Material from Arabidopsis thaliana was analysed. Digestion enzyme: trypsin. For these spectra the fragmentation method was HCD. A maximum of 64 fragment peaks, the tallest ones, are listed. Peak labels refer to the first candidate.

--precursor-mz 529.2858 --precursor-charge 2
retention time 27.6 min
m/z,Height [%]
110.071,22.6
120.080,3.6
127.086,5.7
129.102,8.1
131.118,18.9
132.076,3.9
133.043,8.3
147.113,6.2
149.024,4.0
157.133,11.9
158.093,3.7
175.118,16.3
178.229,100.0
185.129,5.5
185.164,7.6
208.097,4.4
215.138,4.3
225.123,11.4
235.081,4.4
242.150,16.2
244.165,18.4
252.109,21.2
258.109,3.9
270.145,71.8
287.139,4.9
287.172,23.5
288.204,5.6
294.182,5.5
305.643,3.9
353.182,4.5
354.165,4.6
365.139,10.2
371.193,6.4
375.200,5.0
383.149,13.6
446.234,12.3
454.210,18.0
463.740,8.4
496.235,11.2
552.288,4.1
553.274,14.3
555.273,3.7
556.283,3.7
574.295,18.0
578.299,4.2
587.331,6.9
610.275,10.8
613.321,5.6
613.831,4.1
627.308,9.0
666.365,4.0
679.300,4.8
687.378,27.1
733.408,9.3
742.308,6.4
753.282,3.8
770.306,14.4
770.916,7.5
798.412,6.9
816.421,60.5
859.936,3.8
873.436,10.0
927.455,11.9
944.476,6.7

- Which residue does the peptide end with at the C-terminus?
  Arginine [R].

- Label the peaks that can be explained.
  [(175.12, "y1 +R"), (375.20, "y3 +AE"), (446.23, "y4 +A"), (574.30, "y5 +Q"), (687.38, "y6 +L"), (816.42, "y7 +E"), (944.48, "y8 +Q"), (242.15, "b2 +LQ"), (371.19, "b3 +E"), (158.09, "y1-NH3"), (287.14, "y2-NH3"), (556.28, "y5-H2O"), (798.41, "y7-H2O"), (927.46, "y8-NH3"), (463.74, "y8-H2O 2+"), (225.12, "b2-NH3"), (353.18, "b3-H2O"), (354.17, "b3-NH3")]

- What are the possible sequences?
  LQELQAAER - 99%

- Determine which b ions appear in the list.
  b2 and b3.

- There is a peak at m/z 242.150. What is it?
  At m/z 242.150 the ion is b2, which denotes the first 2 residues (LQ), charge 1+.